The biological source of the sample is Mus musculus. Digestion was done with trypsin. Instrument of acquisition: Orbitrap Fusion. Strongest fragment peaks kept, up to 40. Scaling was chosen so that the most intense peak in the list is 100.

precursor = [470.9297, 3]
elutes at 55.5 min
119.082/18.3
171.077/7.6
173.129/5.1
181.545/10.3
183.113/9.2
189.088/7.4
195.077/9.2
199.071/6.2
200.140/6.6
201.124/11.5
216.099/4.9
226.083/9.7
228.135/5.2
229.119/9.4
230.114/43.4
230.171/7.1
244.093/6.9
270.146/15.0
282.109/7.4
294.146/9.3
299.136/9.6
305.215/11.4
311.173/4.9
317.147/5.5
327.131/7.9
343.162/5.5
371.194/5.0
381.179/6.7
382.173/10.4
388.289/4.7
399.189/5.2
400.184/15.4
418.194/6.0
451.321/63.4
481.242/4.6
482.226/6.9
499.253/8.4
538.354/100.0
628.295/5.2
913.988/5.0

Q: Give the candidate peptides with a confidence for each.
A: TQSTVENLSK(+304.21)
How sure: near certain
Competing matches: none

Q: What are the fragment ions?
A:
171.077 → internal-ST-H2O
173.129 → internal-TV-CO
183.113 → internal-TV-H2O
189.088 → internal-ST
200.140 → internal-NL-CO
201.124 → internal-TV
216.099 → internal-QS
226.083 → internal-EN-H2O
228.135 → internal-NL
229.119 → internal-VE
230.114 → b2+
244.093 → internal-EN
299.136 → b3-H2O+
305.215 → cleaved tag
317.147 → b3+
343.162 → internal-VEN
400.184 → b4-H2O+
418.194 → b4+
451.321 → y1+
499.253 → b5-H2O+
538.354 → y2+
628.295 → b6-H2O+

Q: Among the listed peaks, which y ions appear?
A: y1 and y2.

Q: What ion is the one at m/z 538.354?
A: Ion: y2+. m/z: 538.354. Corresponds to the last 2 residues (SK), charge 1+.